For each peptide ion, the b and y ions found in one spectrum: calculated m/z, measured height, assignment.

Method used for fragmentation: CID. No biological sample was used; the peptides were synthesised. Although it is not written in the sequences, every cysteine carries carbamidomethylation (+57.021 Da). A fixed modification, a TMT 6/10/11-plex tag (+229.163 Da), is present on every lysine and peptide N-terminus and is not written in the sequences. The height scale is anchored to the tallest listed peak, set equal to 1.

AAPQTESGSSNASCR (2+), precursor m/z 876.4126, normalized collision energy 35
m/z = 301.21 I = 0.27 label = b1+
m/z = 335.15 I = 0.01 label = y2+
m/z = 372.24 I = 0.44 label = b2+
m/z = 422.18 I = 0.02 label = y3+
m/z = 469.30 I = 0.01 label = b3+
m/z = 493.22 I = 0.03 label = y4+
m/z = 597.36 I = 0.10 label = b4+
m/z = 607.26 I = 0.04 label = y5+
m/z = 690.79 I = 0.09 label = y13++
m/z = 694.29 I = 0.06 label = y6+
m/z = 698.40 I = 0.05 label = b5+
m/z = 726.31 I = 0.06 label = y14++
m/z = 781.33 I = 0.06 label = y7+
m/z = 827.45 I = 0.34 label = b6+
m/z = 838.35 I = 0.12 label = y8+
m/z = 914.48 I = 0.09 label = b7+
m/z = 925.38 I = 0.39 label = y9+
m/z = 971.50 I = 0.03 label = b8+
m/z = 1054.42 I = 0.12 label = y10+
m/z = 1058.53 I = 0.06 label = b9+
m/z = 1145.56 I = 0.04 label = b10+
m/z = 1155.47 I = 0.19 label = y11+
m/z = 1259.61 I = 0.08 label = b11+
m/z = 1283.53 I = 0.03 label = y12+
m/z = 1330.64 I = 0.07 label = b12+
m/z = 1380.58 I = 1.00 label = y13+
m/z = 1417.68 I = 0.03 label = b13+
m/z = 1451.62 I = 0.23 label = y14+
m/z = 1577.71 I = 0.05 label = b14+

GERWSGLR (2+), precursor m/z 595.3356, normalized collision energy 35
m/z = 175.12 I = 0.28 label = y1+
m/z = 287.19 I = 0.20 label = b1+
m/z = 288.20 I = 0.09 label = y2+
m/z = 345.22 I = 0.07 label = y3+
m/z = 379.71 I = 0.04 label = b4++
m/z = 387.72 I = 0.17 label = y6++
m/z = 416.23 I = 0.65 label = b2+
m/z = 423.23 I = 0.07 label = b5++
m/z = 432.26 I = 0.13 label = y4+
m/z = 451.74 I = 0.04 label = b6++
m/z = 452.24 I = 0.02 label = y7++
m/z = 508.28 I = 0.43 label = b7++
m/z = 572.34 I = 0.78 label = b3+
m/z = 618.34 I = 0.35 label = y5+
m/z = 758.41 I = 0.15 label = b4+
m/z = 774.44 I = 0.37 label = y6+
m/z = 845.45 I = 0.04 label = b5+
m/z = 902.47 I = 0.11 label = b6+
m/z = 903.48 I = 0.13 label = y7+
m/z = 1015.55 I = 1.00 label = b7+

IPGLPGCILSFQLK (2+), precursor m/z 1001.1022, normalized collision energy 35
m/z = 343.25 I = 0.25 label = b1+
m/z = 376.28 I = 0.10 label = y1+
m/z = 440.31 I = 0.01 label = b2+
m/z = 489.36 I = 0.08 label = y2+
m/z = 497.33 I = 0.08 label = b3+
m/z = 610.41 I = 0.26 label = b4+
m/z = 617.42 I = 0.12 label = y3+
m/z = 696.40 I = 0.31 label = y10++
m/z = 752.94 I = 0.06 label = y11++
m/z = 764.49 I = 0.13 label = y4+
m/z = 829.98 I = 0.67 label = y13++
m/z = 851.52 I = 0.27 label = y5+
m/z = 924.52 I = 0.02 label = b7+
m/z = 964.60 I = 0.23 label = y6+
m/z = 1037.60 I = 0.03 label = b8+
m/z = 1077.69 I = 0.08 label = y7+
m/z = 1150.69 I = 0.06 label = b9+
m/z = 1237.72 I = 0.07 label = y8+
m/z = 1294.74 I = 0.05 label = y9+
m/z = 1384.79 I = 0.02 label = b11+
m/z = 1391.79 I = 0.86 label = y10+
m/z = 1504.88 I = 0.03 label = y11+
m/z = 1512.84 I = 0.03 label = b12+
m/z = 1561.90 I = 0.03 label = y12+
m/z = 1625.93 I = 0.04 label = b13+
m/z = 1658.95 I = 1.00 label = y13+

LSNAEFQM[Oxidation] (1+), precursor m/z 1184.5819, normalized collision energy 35
m/z = 343.25 I = 0.02 label = b1+
m/z = 430.29 I = 0.04 label = b2+
m/z = 441.18 I = 0.01 label = y3+
m/z = 544.33 I = 0.11 label = b3+
m/z = 615.37 I = 0.12 label = b4+
m/z = 744.41 I = 0.51 label = b5+
m/z = 755.30 I = 0.01 label = y6+
m/z = 842.33 I = 0.04 label = y7+
m/z = 891.48 I = 0.49 label = b6+
m/z = 1019.54 I = 1.00 label = b7+

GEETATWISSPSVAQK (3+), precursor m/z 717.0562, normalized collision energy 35
m/z = 287.19 I = 0.09 label = b1+
m/z = 288.19 I = 0.03 label = y3++
m/z = 376.28 I = 0.33 label = y1+
m/z = 381.24 I = 0.03 label = y5++
m/z = 416.23 I = 0.05 label = b2+
m/z = 429.77 I = 0.48 label = y6++
m/z = 473.28 I = 0.18 label = y7++
m/z = 504.33 I = 0.41 label = y2+
m/z = 516.80 I = 0.16 label = y8++
m/z = 545.28 I = 0.35 label = b3+
m/z = 573.34 I = 0.08 label = y9++
m/z = 575.37 I = 0.82 label = y3+
m/z = 646.32 I = 0.23 label = b4+
m/z = 674.44 I = 0.35 label = y4+
m/z = 752.42 I = 0.07 label = y12++
m/z = 761.47 I = 0.20 label = y5+
m/z = 818.41 I = 0.21 label = b6+
m/z = 858.52 I = 1.00 label = y6+
m/z = 867.47 I = 0.04 label = y14++
m/z = 945.56 I = 0.12 label = y7+
m/z = 1004.49 I = 0.34 label = b7+
m/z = 1032.59 I = 0.23 label = y8+
m/z = 1117.57 I = 0.29 label = b8+
m/z = 1145.67 I = 0.02 label = y9+
m/z = 1204.60 I = 0.14 label = b9+
m/z = 1291.64 I = 0.30 label = b10+

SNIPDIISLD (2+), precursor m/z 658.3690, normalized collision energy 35
m/z = 247.13 I = 0.11 label = y2+
m/z = 334.16 I = 0.28 label = y3+
m/z = 447.24 I = 0.17 label = y4+
m/z = 544.33 I = 0.83 label = b3+
m/z = 641.38 I = 0.11 label = b4+
m/z = 772.41 I = 0.61 label = y7+
m/z = 869.49 I = 0.44 label = b6+
m/z = 982.58 I = 1.00 label = b7+
m/z = 1069.61 I = 0.22 label = b8+

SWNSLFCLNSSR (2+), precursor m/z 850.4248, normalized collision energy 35
m/z = 317.20 I = 0.06 label = b1+
m/z = 349.18 I = 0.01 label = y3+
m/z = 442.21 I = 0.02 label = y7++
m/z = 463.23 I = 0.03 label = y4+
m/z = 498.75 I = 0.01 label = y8++
m/z = 503.28 I = 0.11 label = b2+
m/z = 542.27 I = 0.01 label = y9++
m/z = 576.31 I = 0.05 label = y5+
m/z = 599.29 I = 0.02 label = y10++
m/z = 617.32 I = 0.11 label = b3+
m/z = 692.33 I = 0.01 label = y11++
m/z = 704.36 I = 0.11 label = b4+
m/z = 736.34 I = 0.10 label = y6+
m/z = 817.44 I = 1.00 label = b5+
m/z = 883.41 I = 0.15 label = y7+
m/z = 964.51 I = 0.15 label = b6+
m/z = 996.49 I = 0.07 label = y8+
m/z = 1083.53 I = 0.15 label = y9+
m/z = 1124.54 I = 0.10 label = b7+
m/z = 1197.57 I = 0.11 label = y10+
m/z = 1237.62 I = 0.09 label = b8+
m/z = 1351.67 I = 0.05 label = b9+
m/z = 1383.65 I = 0.10 label = y11+
m/z = 1438.70 I = 0.01 label = b10+
m/z = 1525.73 I = 0.05 label = b11+

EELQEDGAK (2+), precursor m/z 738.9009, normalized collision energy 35
m/z = 310.18 I = 0.01 label = y4++
m/z = 359.21 I = 0.14 label = b1+
m/z = 376.28 I = 0.20 label = y1+
m/z = 447.31 I = 0.04 label = y2+
m/z = 488.26 I = 0.27 label = b2+
m/z = 495.28 I = 0.03 label = y7++
m/z = 504.33 I = 1.00 label = y3+
m/z = 559.80 I = 0.05 label = y8++
m/z = 601.34 I = 0.19 label = b3+
m/z = 619.36 I = 0.23 label = y4+
m/z = 729.40 I = 0.79 label = b4+
m/z = 748.40 I = 0.07 label = y5+
m/z = 858.44 I = 0.20 label = b5+
m/z = 876.46 I = 0.16 label = y6+
m/z = 973.47 I = 0.97 label = b6+
m/z = 989.55 I = 0.16 label = y7+
m/z = 1030.49 I = 0.06 label = b7+
m/z = 1101.53 I = 0.13 label = b8+
m/z = 1118.59 I = 0.09 label = y8+

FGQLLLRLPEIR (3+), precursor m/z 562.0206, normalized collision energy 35
m/z = 175.12 I = 0.02 label = y1+
m/z = 288.20 I = 0.26 label = y2+
m/z = 514.30 I = 0.02 label = y4+
m/z = 529.34 I = 0.04 label = b7++
m/z = 585.88 I = 0.02 label = b8++
m/z = 627.38 I = 0.02 label = y5+
m/z = 654.41 I = 0.01 label = y11++
m/z = 675.40 I = 0.02 label = b4+
m/z = 698.93 I = 1.00 label = b10++
m/z = 755.47 I = 0.07 label = b11++
m/z = 788.49 I = 0.02 label = b5+

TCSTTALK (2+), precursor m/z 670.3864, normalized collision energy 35
m/z = 331.22 I = 0.30 label = b1+
m/z = 376.28 I = 1.00 label = y1+
m/z = 425.27 I = 0.01 label = y6++
m/z = 489.36 I = 0.50 label = y2+
m/z = 491.25 I = 0.19 label = b2+
m/z = 505.28 I = 0.02 label = y7++
m/z = 560.40 I = 0.33 label = y3+
m/z = 578.28 I = 0.28 label = b3+
m/z = 679.33 I = 0.16 label = b4+
m/z = 762.49 I = 0.39 label = y5+
m/z = 780.38 I = 0.29 label = b5+
m/z = 849.52 I = 0.41 label = y6+
m/z = 851.41 I = 0.59 label = b6+
m/z = 964.50 I = 0.79 label = b7+
m/z = 1009.55 I = 0.67 label = y7+

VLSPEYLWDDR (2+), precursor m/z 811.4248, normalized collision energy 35
m/z = 290.15 I = 0.46 label = y2+
m/z = 329.24 I = 0.40 label = b1+
m/z = 405.17 I = 0.03 label = y3+
m/z = 442.32 I = 0.37 label = b2+
m/z = 529.35 I = 0.49 label = b3+
m/z = 591.25 I = 0.06 label = y4+
m/z = 626.41 I = 0.01 label = b4+
m/z = 704.34 I = 0.06 label = y5+
m/z = 755.45 I = 0.47 label = b5+
m/z = 867.40 I = 0.37 label = y6+
m/z = 918.51 I = 0.31 label = b6+
m/z = 996.44 I = 0.04 label = y7+
m/z = 1031.60 I = 0.45 label = b7+
m/z = 1093.49 I = 0.66 label = y8+
m/z = 1180.53 I = 0.49 label = y9+
m/z = 1217.68 I = 0.13 label = b8+
m/z = 1293.61 I = 0.71 label = y10+
m/z = 1332.70 I = 1.00 label = b9+
m/z = 1447.73 I = 0.46 label = b10+

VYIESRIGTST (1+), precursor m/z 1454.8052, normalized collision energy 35
m/z = 492.30 I = 0.17 label = b2+
m/z = 605.39 I = 0.22 label = b3+
m/z = 634.35 I = 0.04 label = y6+
m/z = 721.38 I = 1.00 label = y7+
m/z = 734.43 I = 0.37 label = b4+
m/z = 821.46 I = 0.13 label = b5+
m/z = 850.43 I = 0.03 label = y8+
m/z = 963.51 I = 0.06 label = y9+
m/z = 977.56 I = 0.45 label = b6+
m/z = 1090.65 I = 0.10 label = b7+
m/z = 1126.57 I = 0.11 label = y10+
m/z = 1147.67 I = 0.04 label = b8+
m/z = 1248.71 I = 0.08 label = b9+
m/z = 1335.75 I = 0.46 label = b10+

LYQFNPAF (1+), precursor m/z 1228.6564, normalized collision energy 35
m/z = 506.32 I = 0.10 label = b2+
m/z = 634.38 I = 0.21 label = b3+
m/z = 781.44 I = 0.26 label = b4+
m/z = 886.41 I = 0.03 label = y7+
m/z = 895.49 I = 1.00 label = b5+
m/z = 992.54 I = 0.09 label = b6+
m/z = 1063.58 I = 0.39 label = b7+